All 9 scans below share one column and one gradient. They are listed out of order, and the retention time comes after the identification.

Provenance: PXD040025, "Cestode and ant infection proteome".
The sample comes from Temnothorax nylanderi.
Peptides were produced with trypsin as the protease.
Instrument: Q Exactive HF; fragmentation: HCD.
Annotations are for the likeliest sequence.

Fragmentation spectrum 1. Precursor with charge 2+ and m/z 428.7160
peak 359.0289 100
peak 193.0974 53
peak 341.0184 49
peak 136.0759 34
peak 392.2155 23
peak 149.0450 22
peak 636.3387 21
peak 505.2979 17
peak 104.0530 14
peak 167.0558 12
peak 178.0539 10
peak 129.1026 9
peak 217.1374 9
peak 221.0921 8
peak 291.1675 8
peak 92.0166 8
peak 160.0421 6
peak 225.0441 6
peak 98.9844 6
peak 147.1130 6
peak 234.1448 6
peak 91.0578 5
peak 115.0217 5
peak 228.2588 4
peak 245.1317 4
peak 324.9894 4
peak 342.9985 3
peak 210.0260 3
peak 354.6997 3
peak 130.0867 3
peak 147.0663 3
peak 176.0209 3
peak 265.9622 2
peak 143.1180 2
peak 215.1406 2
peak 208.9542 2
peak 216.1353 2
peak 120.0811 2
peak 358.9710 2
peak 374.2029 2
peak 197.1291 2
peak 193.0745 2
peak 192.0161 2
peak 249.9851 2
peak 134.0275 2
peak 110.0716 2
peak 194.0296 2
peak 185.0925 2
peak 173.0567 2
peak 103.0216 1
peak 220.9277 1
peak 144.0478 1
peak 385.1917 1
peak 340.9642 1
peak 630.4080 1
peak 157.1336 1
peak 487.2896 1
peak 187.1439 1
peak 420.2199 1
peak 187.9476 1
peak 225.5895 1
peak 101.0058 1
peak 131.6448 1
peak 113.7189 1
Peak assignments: 104.0530 M immonium, 129.1026 y1-H2O+, 130.0867 y1-NH3+, 136.0759 Y immonium, 147.1130 y1+, 193.0974 a2+, 216.1353 y2-H2O+, 221.0921 b2+, 234.1448 y2+, 291.1675 y3+, 374.2029 y4-H2O+, 392.2155 y4+, 487.2896 y5-H2O+, 505.2979 y5+, 636.3387 y6+
Best candidate: GYMITGSK
Estimated confidence: almost certain
Elution time: 37.4 minutes

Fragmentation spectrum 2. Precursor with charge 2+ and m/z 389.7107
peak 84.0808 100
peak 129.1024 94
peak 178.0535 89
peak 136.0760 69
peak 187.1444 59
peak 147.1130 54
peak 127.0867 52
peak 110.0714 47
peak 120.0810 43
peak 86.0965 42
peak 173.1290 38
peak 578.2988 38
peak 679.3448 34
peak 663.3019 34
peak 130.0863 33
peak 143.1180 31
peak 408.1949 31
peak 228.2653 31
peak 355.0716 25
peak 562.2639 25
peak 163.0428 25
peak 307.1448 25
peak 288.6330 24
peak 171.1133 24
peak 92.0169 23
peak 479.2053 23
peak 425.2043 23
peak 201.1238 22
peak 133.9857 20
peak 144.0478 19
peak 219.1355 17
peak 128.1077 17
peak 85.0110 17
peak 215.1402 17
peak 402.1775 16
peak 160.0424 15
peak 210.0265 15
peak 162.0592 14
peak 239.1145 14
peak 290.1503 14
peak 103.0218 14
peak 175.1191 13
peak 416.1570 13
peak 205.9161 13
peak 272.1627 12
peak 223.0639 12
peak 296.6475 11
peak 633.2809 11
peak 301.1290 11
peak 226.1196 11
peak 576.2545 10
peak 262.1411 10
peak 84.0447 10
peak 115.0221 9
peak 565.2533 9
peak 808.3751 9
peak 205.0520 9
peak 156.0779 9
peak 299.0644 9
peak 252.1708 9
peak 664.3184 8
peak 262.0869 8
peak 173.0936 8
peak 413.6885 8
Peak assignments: 84.0808 K-NH3 immonium, 86.0965 L/I immonium, 129.1024 y1-H2O+, 130.0863 y1-NH3+, 147.1130 y1+, 173.1290 a2+, 201.1238 b2+, 307.1448 y2+, 408.1949 y3+, 578.2988 y5+, 679.3448 y6+
Best candidate: VTGLTC[Carbamidomethyl]K
Estimated confidence: almost certain
Elution time: 23.8 minutes

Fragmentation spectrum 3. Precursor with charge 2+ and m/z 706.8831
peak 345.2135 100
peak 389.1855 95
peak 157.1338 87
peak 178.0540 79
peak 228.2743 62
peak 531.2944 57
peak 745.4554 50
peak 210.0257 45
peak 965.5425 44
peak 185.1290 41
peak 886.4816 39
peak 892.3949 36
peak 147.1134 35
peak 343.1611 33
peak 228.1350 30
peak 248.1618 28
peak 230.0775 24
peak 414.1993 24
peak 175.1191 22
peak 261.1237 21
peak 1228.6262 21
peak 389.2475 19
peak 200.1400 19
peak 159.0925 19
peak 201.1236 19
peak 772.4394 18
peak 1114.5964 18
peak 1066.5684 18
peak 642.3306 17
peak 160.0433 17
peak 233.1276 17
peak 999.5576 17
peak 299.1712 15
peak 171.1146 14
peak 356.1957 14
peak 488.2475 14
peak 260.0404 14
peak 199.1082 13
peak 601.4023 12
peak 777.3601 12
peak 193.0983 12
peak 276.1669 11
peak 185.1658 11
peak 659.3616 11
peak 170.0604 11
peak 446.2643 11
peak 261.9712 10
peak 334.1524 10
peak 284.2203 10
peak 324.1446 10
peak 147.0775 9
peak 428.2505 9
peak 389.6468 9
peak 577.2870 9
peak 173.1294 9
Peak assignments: 147.1134 y1+, 157.1338 a2+, 159.0925 W immonium, 185.1290 b2+, 248.1618 y2+, 299.1712 b3+, 343.1611 internal-LND, 345.2135 y3+, 356.1957 internal-NLQ, 414.1993 b4+, 531.2944 y4+, 642.3306 y5-NH3+, 659.3616 y5+, 772.4394 y6+, 886.4816 y7+, 999.5576 y8+, 1114.5964 y9+, 1228.6262 y10+
Best candidate: ALNDLNLQWPTK
Estimated confidence: almost certain
Elution time: 90.0 minutes

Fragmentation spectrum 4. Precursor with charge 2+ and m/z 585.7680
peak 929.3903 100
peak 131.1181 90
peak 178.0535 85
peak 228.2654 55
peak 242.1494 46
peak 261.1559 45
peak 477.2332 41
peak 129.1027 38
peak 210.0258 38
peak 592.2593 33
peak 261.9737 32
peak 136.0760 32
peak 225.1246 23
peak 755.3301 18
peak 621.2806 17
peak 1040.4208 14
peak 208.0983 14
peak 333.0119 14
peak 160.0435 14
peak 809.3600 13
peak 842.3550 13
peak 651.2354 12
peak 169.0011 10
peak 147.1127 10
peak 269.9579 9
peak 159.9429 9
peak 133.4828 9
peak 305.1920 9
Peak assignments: 129.1027 y1-H2O+, 136.0760 Y immonium, 147.1127 y1+, 225.1246 b2-NH3+, 242.1494 b2+, 261.1559 y2+, 477.2332 y4+, 592.2593 y5+, 755.3301 y6+, 842.3550 y7+, 929.3903 y8+, 1040.4208 y9-NH3+
Best candidate: LQSSYDTDNK
Estimated confidence: almost certain
Elution time: 21.8 minutes

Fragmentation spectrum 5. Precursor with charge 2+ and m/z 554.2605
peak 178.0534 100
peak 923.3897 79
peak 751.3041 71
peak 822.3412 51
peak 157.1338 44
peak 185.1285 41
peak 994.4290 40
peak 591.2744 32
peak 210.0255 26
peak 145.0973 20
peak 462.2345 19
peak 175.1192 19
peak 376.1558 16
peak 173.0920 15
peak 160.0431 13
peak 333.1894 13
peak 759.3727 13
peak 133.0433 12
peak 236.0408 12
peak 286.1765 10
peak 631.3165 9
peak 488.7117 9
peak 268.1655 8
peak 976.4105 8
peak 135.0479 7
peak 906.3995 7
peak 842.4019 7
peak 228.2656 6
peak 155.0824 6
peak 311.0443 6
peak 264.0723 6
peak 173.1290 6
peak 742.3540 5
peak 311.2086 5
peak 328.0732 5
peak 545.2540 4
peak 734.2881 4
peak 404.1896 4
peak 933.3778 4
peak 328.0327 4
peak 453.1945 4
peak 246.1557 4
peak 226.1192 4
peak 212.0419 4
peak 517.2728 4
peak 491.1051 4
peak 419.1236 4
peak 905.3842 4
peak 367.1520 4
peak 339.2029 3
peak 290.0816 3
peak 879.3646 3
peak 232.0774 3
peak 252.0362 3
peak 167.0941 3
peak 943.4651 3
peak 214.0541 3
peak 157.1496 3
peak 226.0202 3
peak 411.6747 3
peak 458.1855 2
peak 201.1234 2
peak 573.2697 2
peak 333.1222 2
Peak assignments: 133.0433 C(cam) immonium, 145.0973 internal-AT-CO, 155.0824 internal-AT-H2O, 157.1338 a2+, 173.0920 internal-AT, 175.1192 y1+, 185.1285 b2+, 232.0774 internal-AC[Carbamidomethyl], 246.1557 y2+, 268.1655 b3-H2O+, 286.1765 b3+, 290.0816 internal-C[Carbamidomethyl]E, 333.1222 internal-TAC[Carbamidomethyl], 333.1894 y3+, 339.2029 b4-H2O+, 367.1520 y6-H2O++, 376.1558 y6++, 411.6747 y7++, 419.1236 internal-C[Carbamidomethyl]EE, 453.1945 y8-H2O++, 462.2345 y4+, 488.7117 y9-H2O++, 545.2540 parent-H2O++, 591.2744 y5+, 751.3041 y6+, 822.3412 y7+, 905.3842 y8-H2O+, 923.3897 y8+, 976.4105 y9-H2O+, 994.4290 y9+
Best candidate: IATAC[Carbamidomethyl]EESAR
Estimated confidence: almost certain
Looks chimeric with: VTM[Oxidation]QNLNDR/2 at m/z 553.77, with 201.1234 b2+, 404.1896 y3+, 517.2728 y4+, 631.3165 y5+, 759.3727 y6+
Elution time: 20.9 minutes

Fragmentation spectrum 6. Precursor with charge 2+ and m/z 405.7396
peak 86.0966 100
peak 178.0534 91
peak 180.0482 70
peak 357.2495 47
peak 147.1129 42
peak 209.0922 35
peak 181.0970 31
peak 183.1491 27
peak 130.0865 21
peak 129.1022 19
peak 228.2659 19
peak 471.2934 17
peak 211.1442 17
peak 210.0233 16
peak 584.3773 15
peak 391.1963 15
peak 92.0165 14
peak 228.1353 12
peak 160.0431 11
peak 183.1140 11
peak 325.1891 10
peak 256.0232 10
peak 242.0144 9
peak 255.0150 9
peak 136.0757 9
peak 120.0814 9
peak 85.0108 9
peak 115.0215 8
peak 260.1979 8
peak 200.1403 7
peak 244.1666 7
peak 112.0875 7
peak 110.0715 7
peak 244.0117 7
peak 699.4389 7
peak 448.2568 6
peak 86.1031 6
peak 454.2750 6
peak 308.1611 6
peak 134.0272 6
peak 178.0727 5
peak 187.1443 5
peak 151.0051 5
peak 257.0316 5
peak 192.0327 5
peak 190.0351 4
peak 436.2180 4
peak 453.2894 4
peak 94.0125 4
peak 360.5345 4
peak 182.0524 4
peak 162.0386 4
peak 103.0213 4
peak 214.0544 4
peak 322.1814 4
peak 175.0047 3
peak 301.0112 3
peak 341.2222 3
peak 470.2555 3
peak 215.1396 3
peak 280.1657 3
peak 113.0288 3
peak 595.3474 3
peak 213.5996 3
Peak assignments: 86.0966 L/I immonium, 129.1022 y1-H2O+, 130.0865 y1-NH3+, 147.1129 y1+, 209.0922 b2-H2O+, 260.1979 y2+, 325.1891 internal-PLN, 341.2222 y6++, 357.2495 y3+, 436.2180 b4-H2O+, 471.2934 y4+, 584.3773 y5+
Best candidate: EPLNPIK
Estimated confidence: almost certain
Elution time: 42.5 minutes

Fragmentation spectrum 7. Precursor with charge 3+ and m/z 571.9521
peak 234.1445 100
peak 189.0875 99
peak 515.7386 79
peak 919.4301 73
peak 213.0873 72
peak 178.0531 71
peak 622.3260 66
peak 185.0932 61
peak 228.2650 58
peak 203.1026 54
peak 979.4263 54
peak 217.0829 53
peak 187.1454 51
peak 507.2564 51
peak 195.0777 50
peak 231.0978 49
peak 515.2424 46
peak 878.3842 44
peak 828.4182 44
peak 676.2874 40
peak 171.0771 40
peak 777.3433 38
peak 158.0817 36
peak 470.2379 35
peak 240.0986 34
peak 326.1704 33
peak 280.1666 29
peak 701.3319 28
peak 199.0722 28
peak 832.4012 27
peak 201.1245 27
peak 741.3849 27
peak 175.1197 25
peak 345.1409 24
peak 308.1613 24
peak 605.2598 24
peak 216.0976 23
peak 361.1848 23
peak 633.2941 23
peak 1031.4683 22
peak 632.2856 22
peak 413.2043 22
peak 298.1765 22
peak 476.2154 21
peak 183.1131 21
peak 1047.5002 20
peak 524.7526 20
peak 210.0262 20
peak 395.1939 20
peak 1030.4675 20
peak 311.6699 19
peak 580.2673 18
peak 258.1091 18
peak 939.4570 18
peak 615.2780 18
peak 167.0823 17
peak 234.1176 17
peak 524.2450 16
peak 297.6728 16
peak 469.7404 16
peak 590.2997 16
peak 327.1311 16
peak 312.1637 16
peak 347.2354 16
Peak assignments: 175.1197 y1+, 311.6699 b5++, 361.1848 y3+, 476.2154 y4+, 605.2598 y5+, 622.3260 b5+, 676.2874 y6+, 777.3433 y7+, 878.3842 y8+, 979.4263 y9+
Best candidate: KVEQHITTTAEDADR
Estimated confidence: almost certain
Elution time: 23.1 minutes

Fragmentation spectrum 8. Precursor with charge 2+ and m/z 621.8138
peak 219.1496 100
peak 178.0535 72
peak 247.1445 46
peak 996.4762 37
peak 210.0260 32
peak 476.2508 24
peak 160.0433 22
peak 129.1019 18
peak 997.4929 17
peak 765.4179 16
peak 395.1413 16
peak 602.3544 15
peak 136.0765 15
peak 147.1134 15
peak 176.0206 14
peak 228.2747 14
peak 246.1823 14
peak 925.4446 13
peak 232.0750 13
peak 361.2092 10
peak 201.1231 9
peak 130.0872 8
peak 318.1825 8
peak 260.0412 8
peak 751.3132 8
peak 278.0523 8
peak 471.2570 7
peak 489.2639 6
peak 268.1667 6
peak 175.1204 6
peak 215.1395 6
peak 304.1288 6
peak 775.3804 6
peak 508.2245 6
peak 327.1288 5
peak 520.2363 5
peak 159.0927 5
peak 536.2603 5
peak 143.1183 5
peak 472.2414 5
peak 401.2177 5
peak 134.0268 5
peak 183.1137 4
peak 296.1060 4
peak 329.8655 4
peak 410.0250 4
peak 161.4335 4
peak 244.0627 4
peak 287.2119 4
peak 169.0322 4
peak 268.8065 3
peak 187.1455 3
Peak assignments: 129.1019 y1-H2O+, 130.0872 y1-NH3+, 136.0765 Y immonium, 147.1134 y1+, 219.1496 a2+, 232.0750 internal-AC[Carbamidomethyl], 246.1823 y2+, 247.1445 b2+, 318.1825 b3+, 361.2092 y3+, 395.1413 internal-AC[Carbamidomethyl]Y, 471.2570 y4-H2O+, 472.2414 y4-NH3+, 489.2639 y4+, 508.2245 internal-AC[Carbamidomethyl]YI, 602.3544 y5+, 765.4179 y6+, 925.4446 y7+, 996.4762 y8+
Best candidate: FVAC[Carbamidomethyl]YIQDVK
Estimated confidence: almost certain
Elution time: 69.1 minutes

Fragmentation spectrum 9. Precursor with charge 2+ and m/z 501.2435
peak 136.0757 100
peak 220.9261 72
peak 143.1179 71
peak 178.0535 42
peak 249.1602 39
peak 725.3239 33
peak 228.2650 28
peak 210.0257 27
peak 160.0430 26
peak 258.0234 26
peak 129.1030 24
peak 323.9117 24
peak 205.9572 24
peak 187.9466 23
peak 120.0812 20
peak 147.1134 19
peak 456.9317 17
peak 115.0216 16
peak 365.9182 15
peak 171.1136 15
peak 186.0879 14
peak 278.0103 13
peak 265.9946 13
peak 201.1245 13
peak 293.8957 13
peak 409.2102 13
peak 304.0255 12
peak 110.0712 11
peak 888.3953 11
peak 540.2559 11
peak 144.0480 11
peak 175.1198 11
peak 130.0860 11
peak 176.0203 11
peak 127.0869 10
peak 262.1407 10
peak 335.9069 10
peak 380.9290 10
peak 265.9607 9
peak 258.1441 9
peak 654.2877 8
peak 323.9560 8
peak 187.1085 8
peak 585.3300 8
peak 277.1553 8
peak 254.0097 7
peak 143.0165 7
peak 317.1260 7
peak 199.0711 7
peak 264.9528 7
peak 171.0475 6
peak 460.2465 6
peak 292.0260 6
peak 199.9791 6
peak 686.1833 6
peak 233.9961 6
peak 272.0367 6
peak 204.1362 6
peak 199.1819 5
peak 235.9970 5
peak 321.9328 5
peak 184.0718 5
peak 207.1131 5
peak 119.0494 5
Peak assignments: 120.0812 F immonium, 129.1030 y1-H2O+, 130.0860 y1-NH3+, 136.0757 Y immonium, 147.1134 y1+, 249.1602 a2+, 262.1407 y2+, 277.1553 b2+, 409.2102 y3+, 540.2559 y4+, 654.2877 y5+, 888.3953 y7+
Best candidate: LYANMFDK
Estimated confidence: almost certain
Elution time: 63.8 minutes